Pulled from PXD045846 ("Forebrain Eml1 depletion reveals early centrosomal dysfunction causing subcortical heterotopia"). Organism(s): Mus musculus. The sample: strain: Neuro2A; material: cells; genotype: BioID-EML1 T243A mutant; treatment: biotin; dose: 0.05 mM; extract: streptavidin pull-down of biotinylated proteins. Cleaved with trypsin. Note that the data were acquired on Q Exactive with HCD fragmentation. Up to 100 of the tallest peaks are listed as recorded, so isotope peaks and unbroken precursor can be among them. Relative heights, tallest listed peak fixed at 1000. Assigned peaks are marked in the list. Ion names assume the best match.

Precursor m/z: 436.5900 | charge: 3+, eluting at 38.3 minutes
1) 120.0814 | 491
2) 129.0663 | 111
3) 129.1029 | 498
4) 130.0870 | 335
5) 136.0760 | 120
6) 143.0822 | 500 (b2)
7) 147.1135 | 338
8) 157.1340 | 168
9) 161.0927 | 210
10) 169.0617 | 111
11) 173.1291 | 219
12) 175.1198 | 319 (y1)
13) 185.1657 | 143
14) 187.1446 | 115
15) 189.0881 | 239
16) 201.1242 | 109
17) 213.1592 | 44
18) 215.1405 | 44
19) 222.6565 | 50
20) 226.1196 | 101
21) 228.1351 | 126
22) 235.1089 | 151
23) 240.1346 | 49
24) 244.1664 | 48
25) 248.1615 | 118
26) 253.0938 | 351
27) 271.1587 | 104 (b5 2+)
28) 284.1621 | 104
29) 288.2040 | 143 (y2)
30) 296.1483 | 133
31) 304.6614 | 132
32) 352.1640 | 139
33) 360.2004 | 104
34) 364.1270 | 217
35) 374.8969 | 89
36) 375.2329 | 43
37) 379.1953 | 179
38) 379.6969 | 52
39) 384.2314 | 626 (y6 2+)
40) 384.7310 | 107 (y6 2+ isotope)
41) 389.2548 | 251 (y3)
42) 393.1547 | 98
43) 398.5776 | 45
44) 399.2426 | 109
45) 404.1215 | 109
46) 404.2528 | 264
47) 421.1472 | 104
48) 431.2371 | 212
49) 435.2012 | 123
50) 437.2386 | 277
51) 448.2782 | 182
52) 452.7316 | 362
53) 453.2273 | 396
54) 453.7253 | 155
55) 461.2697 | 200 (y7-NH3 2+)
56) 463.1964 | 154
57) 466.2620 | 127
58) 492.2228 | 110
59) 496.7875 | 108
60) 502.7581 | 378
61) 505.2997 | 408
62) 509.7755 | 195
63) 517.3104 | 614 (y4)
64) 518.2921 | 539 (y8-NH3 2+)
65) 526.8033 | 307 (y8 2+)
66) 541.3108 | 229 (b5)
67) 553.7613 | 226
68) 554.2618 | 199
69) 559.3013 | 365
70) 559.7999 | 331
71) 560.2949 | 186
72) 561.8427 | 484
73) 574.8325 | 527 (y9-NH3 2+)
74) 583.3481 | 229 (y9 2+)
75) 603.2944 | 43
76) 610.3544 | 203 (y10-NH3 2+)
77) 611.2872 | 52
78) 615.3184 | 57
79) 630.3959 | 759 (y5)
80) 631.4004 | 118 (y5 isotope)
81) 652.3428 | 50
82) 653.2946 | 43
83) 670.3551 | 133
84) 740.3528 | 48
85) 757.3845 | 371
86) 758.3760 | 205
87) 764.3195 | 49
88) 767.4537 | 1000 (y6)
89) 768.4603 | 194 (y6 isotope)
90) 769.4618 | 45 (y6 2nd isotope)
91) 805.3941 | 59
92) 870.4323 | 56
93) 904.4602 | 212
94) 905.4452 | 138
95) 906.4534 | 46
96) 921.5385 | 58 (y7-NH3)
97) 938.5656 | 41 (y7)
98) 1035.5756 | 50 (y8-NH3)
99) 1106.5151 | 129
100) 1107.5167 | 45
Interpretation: AAINK[Carbamyl]HIQTLR [strong]
Mods: carbamylation on K5; Formula: C56H98N20O16; Calculated mass: 1306.7470 Da; Explained intensity: 36%; Bond coverage: 9 of 10; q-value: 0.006; Measured neutral mass: 1306.748 Da; Residues whose order the peaks leave open: none